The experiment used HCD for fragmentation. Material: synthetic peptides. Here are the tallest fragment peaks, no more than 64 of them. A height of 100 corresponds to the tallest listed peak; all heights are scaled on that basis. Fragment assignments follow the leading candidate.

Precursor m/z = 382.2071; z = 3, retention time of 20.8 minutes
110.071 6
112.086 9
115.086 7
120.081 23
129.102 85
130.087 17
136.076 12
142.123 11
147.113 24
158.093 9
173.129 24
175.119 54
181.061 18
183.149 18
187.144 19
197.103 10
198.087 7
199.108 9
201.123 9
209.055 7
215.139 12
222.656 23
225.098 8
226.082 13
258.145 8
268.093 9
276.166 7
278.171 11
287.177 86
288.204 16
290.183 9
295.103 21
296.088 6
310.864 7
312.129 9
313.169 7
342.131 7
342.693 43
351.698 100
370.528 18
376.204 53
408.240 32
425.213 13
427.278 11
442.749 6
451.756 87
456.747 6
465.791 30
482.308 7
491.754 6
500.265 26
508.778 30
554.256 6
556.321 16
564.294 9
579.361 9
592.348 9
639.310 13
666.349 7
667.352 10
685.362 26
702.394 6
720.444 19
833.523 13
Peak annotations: 175.119 y1, 288.204 y2, 222.656 y3++, 287.177 y4++, 702.394 y5, 351.698 y5++, 408.240 y6++, 451.756 y7++, 508.778 y8++, 158.093 y1-NH3, 427.278 y3-NH3, 556.321 y4-NH3, 278.171 y4-H2O++, 685.362 y5-NH3, 342.693 y5-H2O++, 442.749 y7-H2O++, 500.265 y8-NH3++, 225.098 b2-H2O, 226.082 b2-NH3, 312.129 b3-H2O, 425.213 b4-H2O, 554.256 b5-H2O, 376.204 parent-H2O+++, 173.129 internal SL-CO, 201.123 internal SL, 112.086 R-NH3 immonium
Interpretation: QNSLEERIR
Estimated probability: 0.99
PTMs: none | Elemental formula: C46H81N17O17 | Precursor mass error: -0.1 ppm | Neutral mass: 1143.599 Da | Stretches of unproven order: none